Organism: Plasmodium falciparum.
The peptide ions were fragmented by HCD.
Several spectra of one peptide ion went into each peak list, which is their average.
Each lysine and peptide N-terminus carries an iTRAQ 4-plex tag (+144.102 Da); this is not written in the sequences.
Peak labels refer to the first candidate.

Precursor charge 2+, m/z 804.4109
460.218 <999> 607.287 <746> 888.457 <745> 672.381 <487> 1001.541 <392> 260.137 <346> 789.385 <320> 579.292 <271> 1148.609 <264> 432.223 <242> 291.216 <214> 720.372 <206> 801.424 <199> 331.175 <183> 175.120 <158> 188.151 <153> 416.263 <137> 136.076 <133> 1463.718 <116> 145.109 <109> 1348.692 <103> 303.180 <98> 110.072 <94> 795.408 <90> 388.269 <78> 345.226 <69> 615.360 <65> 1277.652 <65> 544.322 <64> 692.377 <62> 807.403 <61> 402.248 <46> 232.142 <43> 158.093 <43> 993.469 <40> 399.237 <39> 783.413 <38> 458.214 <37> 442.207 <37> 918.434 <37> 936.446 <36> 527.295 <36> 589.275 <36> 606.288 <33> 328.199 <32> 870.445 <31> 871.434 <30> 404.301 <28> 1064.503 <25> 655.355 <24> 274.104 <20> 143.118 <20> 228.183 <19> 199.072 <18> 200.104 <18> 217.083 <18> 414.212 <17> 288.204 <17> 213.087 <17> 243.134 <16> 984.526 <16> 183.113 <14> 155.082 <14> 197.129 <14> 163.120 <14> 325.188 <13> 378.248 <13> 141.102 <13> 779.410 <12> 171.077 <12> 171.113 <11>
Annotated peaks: 175.120 = y1 +R; 288.204 = y2 +L; 345.226 = y3 +G; 416.263 = y4 +A; 544.322 = y5 +Q; 615.360 = y6 +A; 672.381 = y7 +G; 801.424 = y8 +E; 888.457 = y9 +S; 1001.541 = y10 +L; 1148.609 = y11 +F; 1277.652 = y12 +E; 1348.692 = y13 +A; 260.137 = b1 +D; 331.175 = b2 +A; 460.218 = b3 +E; 607.287 = b4 +F; 720.372 = b5 +L; 807.403 = b6 +S; 936.446 = b7 +E; 993.469 = b8 +G; 1064.503 = b9 +A; 158.093 = y1-NH3; 328.199 = y3-NH3; 399.237 = y4-NH3; 527.295 = y5-NH3; 655.355 = y7-NH3; 783.413 = y8-H2O; 870.445 = y9-H2O; 871.434 = y9-NH3; 442.207 = b3-H2O; 589.275 = b4-H2O; 789.385 = b6-H2O; 918.434 = b7-H2O; 232.142 = a1; 303.180 = a2; 432.223 = a3; 579.292 = a4; 692.377 = a5; 779.410 = a6; 795.408 = prec-H2O^2+; 143.118 = internal GL-CO; 171.113 = internal GL; 199.072 = internal SE-H2O; 200.104 = internal AQ; 217.083 = internal SE; 274.104 = internal SEG; 145.109 = intact tag
Match: DAEFLSEGAQAGLR, confident
PTMs: only the fixed ones | Elemental formula: C66[13C]3H110N19[15N]O24 | Monoisotopic mass: 1606.8073 Da | Matched intensity: 86% | Residues the ladder does not order: none